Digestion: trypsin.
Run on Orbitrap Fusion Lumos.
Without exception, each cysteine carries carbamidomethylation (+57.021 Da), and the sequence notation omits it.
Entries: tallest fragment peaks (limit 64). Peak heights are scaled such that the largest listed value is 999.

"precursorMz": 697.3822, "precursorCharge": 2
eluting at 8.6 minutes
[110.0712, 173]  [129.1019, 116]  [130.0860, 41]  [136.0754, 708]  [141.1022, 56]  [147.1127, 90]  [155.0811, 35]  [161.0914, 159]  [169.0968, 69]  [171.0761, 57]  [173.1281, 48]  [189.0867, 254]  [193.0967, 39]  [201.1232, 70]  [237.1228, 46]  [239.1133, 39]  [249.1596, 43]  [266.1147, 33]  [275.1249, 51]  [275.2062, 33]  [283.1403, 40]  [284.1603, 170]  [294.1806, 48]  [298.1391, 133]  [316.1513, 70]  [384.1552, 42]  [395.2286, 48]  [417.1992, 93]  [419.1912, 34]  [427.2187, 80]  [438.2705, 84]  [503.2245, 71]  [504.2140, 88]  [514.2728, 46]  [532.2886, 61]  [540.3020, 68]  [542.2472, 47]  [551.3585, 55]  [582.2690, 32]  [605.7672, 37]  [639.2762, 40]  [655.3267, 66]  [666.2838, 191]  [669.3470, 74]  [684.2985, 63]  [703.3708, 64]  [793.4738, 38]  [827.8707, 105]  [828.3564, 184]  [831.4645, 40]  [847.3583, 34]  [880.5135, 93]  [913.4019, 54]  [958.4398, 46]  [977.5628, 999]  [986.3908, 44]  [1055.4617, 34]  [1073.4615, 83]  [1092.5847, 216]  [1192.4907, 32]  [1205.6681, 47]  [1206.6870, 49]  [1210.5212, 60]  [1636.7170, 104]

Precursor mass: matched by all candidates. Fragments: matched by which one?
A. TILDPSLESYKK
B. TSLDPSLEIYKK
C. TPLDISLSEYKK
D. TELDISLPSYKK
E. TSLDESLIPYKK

Final answer: B, TSLDPSLEIYKK. Ion types: b and y; matched: 4 for A, 11 for B, 5 for C, 3 for D and 8 for E.

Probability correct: 99%
Assignments: y1-18 at 129.10, y1-17 at 130.09, imm(Y) at 136.08, y1 at 147.11, a2 at 161.09, b2-18 at 171.08, internal SL-28 at 173.13, b2 at 189.09, internal SL at 201.12, y2 at 275.21, b3-18 at 284.16, internal SLD-18 at 298.14, internal SLD at 316.15, b4 at 417.20, internal PSLE at 427.22, y3 at 438.27, internal PSLEI at 540.30, y4 at 551.36, y6 at 793.47, y7 at 880.51, y8 at 977.56, y9 at 1092.58, y10 at 1205.67